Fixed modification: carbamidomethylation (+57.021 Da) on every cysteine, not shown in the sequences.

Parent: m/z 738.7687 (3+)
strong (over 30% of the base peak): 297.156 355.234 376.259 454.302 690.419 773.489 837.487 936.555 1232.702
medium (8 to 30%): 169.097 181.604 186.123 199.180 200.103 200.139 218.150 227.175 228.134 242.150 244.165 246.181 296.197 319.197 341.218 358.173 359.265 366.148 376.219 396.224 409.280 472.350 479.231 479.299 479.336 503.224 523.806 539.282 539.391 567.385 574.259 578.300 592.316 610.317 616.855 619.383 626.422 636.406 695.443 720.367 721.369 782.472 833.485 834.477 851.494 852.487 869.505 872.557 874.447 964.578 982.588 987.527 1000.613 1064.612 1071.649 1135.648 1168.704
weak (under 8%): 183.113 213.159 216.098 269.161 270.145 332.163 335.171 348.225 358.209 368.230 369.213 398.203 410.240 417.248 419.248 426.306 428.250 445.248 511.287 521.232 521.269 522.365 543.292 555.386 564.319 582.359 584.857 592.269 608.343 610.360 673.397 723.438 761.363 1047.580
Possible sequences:
#1 LLQVLQSSLPAQVFAM(+15.99)LIVK | 99%
Mods: oxidation on M16 | Chemical formula: C103H176N24O27S | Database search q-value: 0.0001 | From protein: LD34461p (Tom20, Q95RF6) | Position in protein: 107-126 | Neutral mass: 2213.284 Da
Peak labels: int(PA) 169.097, a2 199.180, int(AQ) 200.103, int(QV-28) 200.139, int(VL) 213.159, int(QS) 216.098, b2 227.175, int(QV) 228.134, int(LQ) 242.150, y2 246.181, int(PAQ) 297.156, int(AM(+15.99)L) 332.163, int(LQV) 341.218, b3 355.234, y3 359.265, int(FAM(+15.99)) 366.148, int(SLPA) 369.213, int(PAQV) 396.224, int(LPAQ) 410.240, y7^2 419.248, a4 426.306, int(VLQS) 428.250, int(AM(+15.99)LI) 445.248, b4 454.302, y4 472.350, int(FAM(+15.99)L) 479.231, a5 539.391, int(PAQVF) 543.292, y5-64 555.386, b5 567.385, y11-64^2 584.857, y11-17^2 608.343, y11^2 616.855, y5 619.383, y6-64 626.422, y12^2 673.397, y6 690.419, b6 695.443, y7-64 773.489, b7 782.472, y7 837.487, b8-18 851.494, b8-17 852.487, b8 869.505, y8-64 872.557, y8 936.555, b9-18 964.578, b9 982.588, y9-64 1000.613, y9-17 1047.580, y9 1064.612, y10-64 1071.649, y10 1135.648, y11-64 1168.704, y11 1232.702

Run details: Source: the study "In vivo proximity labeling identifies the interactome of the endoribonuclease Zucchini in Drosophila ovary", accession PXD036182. Biological source: Drosophila melanogaster. Sample details: material: ovary; genotype: transgenic Zucchini-TurboID; treatment: bait: Zucchini-TurboID; extract: streptavidin-enriched biotinylated peptides. Digested with trypsin. The fragmentation method was HCD, and the measurements were made on Orbitrap Eclipse.